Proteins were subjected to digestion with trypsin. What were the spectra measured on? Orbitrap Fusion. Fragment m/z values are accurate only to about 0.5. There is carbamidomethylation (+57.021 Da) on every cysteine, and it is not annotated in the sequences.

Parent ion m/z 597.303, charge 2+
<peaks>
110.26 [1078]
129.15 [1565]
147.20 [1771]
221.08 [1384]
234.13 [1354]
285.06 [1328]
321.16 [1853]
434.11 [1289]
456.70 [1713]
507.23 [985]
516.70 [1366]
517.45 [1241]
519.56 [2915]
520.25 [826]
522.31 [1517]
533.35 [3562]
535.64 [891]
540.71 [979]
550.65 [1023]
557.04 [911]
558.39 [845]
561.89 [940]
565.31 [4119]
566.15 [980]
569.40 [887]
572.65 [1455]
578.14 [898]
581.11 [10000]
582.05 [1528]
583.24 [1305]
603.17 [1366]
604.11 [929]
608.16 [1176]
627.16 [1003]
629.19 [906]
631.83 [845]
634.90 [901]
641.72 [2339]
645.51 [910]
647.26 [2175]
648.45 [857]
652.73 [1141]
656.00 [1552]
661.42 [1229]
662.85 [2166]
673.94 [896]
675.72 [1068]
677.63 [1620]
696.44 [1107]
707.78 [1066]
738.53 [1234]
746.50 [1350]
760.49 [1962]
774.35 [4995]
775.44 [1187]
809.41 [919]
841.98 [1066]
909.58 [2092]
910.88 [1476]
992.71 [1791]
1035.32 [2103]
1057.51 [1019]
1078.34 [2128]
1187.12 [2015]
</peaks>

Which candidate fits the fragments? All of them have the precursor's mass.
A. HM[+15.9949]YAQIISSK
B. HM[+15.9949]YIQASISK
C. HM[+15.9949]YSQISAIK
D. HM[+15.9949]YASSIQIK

A

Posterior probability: 0.99
Identified fragments:
147.20,y1 +K
234.13,y2 +S
321.16,y3 +S
746.50,y7
909.58,y8 +Y
285.06,b2 +HM[+15.9949]
647.26,b5 +YAQ
760.49,b6 +I
129.15,y1-H2O
648.45,b5 isotope